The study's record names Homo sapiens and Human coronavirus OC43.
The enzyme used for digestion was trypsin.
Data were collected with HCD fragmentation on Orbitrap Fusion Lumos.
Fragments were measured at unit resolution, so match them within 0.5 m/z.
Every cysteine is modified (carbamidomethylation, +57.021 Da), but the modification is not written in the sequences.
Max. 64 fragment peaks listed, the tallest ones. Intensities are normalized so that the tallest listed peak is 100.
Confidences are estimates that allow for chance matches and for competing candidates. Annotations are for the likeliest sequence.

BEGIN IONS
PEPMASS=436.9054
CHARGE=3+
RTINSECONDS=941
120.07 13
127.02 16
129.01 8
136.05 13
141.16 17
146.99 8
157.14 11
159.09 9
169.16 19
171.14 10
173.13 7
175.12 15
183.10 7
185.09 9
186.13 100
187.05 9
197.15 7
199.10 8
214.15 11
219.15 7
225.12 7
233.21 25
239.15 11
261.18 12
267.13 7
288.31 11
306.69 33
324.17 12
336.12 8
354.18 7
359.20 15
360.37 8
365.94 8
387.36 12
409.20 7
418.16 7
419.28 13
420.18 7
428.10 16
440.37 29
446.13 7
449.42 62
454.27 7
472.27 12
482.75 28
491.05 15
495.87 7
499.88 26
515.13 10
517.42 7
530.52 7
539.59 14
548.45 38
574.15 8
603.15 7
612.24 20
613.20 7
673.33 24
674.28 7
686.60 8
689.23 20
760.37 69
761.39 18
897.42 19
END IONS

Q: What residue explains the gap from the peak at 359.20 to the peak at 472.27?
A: The gap is 113.07, which matches leucine or isoleucine (L/I), residue mass 113.08.

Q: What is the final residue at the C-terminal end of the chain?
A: It is arginine (R).

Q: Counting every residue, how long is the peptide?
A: It contains 12 residues.

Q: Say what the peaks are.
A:
175.12  y1
359.20  y3
472.27  y4
673.33  y6
760.37  y7
897.42  y8
449.42  y8 2+
499.88  y9 2+
548.45  y10 2+
214.15  b2
419.28  b8 2+
454.27  y4-H2O
440.37  y8-H2O 2+
186.13  a2
674.28  y6 M+1
761.39  y7 M+1

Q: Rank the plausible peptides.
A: {"NVPTHSSNLAIR": 0.99}

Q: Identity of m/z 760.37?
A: The signal at m/z 760.37 corresponds to y7, namely the last 7 residues (SSNLAIR), charge 1+.

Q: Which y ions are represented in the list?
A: y1, y3, y4, y6, y7, y8, y9 and y10.

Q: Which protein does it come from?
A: Protein moonraker (KIAA0753, Q2KHM9, Homo sapiens), residues 39 to 50.